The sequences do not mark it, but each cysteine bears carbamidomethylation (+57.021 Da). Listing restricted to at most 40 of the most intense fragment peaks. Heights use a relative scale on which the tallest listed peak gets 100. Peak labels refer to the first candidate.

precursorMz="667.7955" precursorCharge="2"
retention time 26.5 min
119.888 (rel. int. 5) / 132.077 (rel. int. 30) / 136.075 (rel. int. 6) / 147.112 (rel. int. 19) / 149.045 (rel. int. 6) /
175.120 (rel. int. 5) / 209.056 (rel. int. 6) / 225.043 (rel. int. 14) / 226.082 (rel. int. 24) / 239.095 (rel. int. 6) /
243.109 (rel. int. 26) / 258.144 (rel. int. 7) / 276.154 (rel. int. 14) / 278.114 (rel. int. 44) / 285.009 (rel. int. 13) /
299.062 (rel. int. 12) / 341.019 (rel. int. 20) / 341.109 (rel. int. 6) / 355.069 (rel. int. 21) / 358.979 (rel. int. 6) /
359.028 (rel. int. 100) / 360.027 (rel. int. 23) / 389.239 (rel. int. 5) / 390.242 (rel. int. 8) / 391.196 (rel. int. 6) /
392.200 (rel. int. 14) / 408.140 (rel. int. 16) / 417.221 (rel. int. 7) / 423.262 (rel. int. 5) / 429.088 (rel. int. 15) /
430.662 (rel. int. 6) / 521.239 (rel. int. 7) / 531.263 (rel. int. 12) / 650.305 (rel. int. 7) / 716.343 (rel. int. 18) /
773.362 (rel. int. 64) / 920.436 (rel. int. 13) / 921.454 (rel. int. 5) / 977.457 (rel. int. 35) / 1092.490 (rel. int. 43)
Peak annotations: 175.120 is y1+, 226.082 is b2-NH3+, 243.109 is b2+, 341.109 is b3-NH3+, 417.221 is y4+, 531.263 is y5+, 716.343 is y7+, 773.362 is y8+, 920.436 is y9+, 977.457 is y10+, 1092.490 is y11+
Call: NQDGFGGQNGGQR
Assignment confidence: very high, 99%
Elemental formula: C52H79N21O21; Theoretical neutral mass: 1333.5759 Da; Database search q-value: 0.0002; From protein: RNA helicase (DmRH5, Q8MZI3); Taxon: Drosophila melanogaster; Neutral mass: 1333.576 Da; Residues the ladder does not order: N1-Q2, G7-Q8, G10-Q12

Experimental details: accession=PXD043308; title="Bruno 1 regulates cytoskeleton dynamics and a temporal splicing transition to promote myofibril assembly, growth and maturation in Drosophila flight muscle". Taxon: Drosophila melanogaster. Conditions of this sample: material: flight muscle. Cleaved with trypsin. For these measurements the instrument was Q Exactive HF and fragmentation was done by HCD.